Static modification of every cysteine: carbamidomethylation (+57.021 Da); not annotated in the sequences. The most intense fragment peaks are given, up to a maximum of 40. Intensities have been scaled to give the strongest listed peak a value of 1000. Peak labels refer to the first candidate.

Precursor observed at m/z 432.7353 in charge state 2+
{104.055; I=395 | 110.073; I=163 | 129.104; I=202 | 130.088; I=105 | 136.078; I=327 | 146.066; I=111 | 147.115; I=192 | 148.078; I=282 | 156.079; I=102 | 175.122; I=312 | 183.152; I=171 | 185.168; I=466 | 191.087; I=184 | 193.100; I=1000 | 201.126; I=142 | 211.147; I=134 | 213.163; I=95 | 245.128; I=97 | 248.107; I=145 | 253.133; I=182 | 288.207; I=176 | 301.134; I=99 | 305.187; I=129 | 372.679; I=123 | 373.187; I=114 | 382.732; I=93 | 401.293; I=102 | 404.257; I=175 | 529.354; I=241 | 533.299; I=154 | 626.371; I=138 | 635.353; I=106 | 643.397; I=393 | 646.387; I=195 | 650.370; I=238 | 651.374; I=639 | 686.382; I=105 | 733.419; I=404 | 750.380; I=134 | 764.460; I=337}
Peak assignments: M immonium at 104.06; y1-H2O at 129.10; y1-NH3 at 130.09; y1 at 147.12; a2 at 191.09; y3 at 305.19; y4 at 404.26; y5 at 533.30; y6 at 646.39; y7 at 733.42
Peptide call: MSIEVGTK
Conf.: 0.99
Modifications: none
Elemental formula: C36H65N9O13S
Cleavages seen: 6 of 7
Protein: Putative RNA degradation protein (BTBSAS_60010, A0A1D2JZ21)
Protein positions: 1-8
Neutral mass: 863.456 Da
Order not fixed by the main ion series: G6-T7

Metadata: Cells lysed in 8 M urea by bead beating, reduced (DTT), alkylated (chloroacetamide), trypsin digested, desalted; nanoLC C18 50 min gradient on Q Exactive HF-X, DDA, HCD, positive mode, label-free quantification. Sample conditions: material: bacterial cells; medium: meat simulation medium; time: exponential growth phase. Proteolysis: trypsin. Fragment spectra were generated by HCD and measured on Q Exactive HF-X.